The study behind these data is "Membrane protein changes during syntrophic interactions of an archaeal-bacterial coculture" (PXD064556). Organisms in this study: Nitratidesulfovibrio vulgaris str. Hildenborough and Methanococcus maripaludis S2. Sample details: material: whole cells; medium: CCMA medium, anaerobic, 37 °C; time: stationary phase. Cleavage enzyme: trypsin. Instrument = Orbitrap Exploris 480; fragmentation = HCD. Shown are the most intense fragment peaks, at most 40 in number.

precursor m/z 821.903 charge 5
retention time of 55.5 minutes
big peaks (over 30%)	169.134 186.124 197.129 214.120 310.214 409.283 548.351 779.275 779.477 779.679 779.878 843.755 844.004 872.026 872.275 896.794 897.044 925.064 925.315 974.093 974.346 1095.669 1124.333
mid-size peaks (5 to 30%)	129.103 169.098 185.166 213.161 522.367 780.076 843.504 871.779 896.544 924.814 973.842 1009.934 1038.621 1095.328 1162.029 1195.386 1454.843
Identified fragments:
548.351 → y9^2
1454.843 → y12 +PFD
1038.621 → y28^3
1095.328 → y30^3 +GL
1124.333 → y31^3 +S
1162.029 → y32^3 +I
779.275 → y36^5
214.120 → b2 +NV
186.124 → a2
779.477 → y36^5+i
779.679 → y36^5+2i
779.878 → y36^5+3i
1095.669 → y30^3+i
Top hit: NVPVIVISGLSGIHLAIRNAVASLKKPFDPNKLLEIIR (confidence 0.60); something else (confidence 0.40)
Measured neutral mass: 4104.479 Da
Likely interfering peptide: LPVVLFSSLITDALR, 2+, precursor 822.50. Ions: b3 310.214, b4 409.283, b5 522.367, b8 843.504